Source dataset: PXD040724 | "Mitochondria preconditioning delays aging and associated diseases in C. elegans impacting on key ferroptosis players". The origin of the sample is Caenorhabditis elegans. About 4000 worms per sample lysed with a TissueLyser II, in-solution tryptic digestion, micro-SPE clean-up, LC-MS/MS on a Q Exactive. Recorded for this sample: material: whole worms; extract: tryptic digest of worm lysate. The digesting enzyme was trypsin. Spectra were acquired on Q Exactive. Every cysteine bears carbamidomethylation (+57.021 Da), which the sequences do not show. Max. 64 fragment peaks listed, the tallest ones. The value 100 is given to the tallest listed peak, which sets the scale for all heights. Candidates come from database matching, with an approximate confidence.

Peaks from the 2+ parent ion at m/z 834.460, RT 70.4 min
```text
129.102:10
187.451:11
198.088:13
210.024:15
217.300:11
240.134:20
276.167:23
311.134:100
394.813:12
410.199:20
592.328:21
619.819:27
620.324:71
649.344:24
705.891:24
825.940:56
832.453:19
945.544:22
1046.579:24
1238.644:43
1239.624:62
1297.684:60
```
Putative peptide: ASVIGGHTLSGAVIETR (0.90)
Mods: none
Calculated monoisotopic mass: 1666.9002 Da
Share of listed intensity explained: 43%
Bond coverage: 7 of 16
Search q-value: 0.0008
Measured neutral mass: 1666.905 Da
Ion assignments:
240.13: b3-H2O
276.17: y2
592.33: y11++
649.34: y13++
705.89: y14++
825.94: precursor-NH3++
832.45: y8
945.54: y9
1046.58: y10
1297.68: y13